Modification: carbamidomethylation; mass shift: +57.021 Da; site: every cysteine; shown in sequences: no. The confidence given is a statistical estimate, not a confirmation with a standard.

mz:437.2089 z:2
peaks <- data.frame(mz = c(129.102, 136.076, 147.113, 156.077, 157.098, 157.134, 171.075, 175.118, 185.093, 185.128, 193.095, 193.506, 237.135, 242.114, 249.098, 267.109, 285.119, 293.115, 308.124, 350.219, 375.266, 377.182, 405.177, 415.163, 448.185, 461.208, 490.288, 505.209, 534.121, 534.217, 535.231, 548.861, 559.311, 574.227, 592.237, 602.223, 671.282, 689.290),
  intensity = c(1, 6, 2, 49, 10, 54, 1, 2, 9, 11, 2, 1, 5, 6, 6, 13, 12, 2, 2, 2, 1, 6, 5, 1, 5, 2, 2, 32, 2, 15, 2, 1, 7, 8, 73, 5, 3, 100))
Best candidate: ALPSGYEH
Confidence in the match: confident
Close rivals: nothing close
Modified residues: none
Chemical formula: C39H56N10O13
Precursor error: +0.5 ppm
Cleavages seen: 6 of 7
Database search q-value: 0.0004
Neutral mass: 872.403 Da
Specificity: one end was not made by the enzyme
Assigned peaks:
m/z 156.077: y_1
m/z 285.119: y_2
m/z 448.185: y_3
m/z 505.209: y_4
m/z 592.237: y_5
m/z 689.290: y_6
m/z 185.128: b_2
m/z 267.109: y_2-H2O
m/z 574.227: y_5-H2O
m/z 671.282: y_6-H2O
m/z 157.134: a_2
m/z 157.098: int(PS-CO)
m/z 185.093: int(PS)
m/z 242.114: int(PSG)
m/z 293.115: int(YE)
m/z 308.124: int(SGY)
m/z 405.177: int(PSGY)
m/z 534.217: int(PSGYE)
m/z 136.076: Imm-Y

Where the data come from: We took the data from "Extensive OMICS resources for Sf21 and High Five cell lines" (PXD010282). Species in the dataset: Spodoptera frugiperda and Trichoplusia ni. The sample: strain: High Five; material: cells; extract: tryptic peptides, high pH reversed-phase prefractionated; method: MaxQuant Andromeda peak list, HCD FTMS. Digest: trypsin. Fragment peaks have been charge-reduced to 1+ wherever their charge could be determined.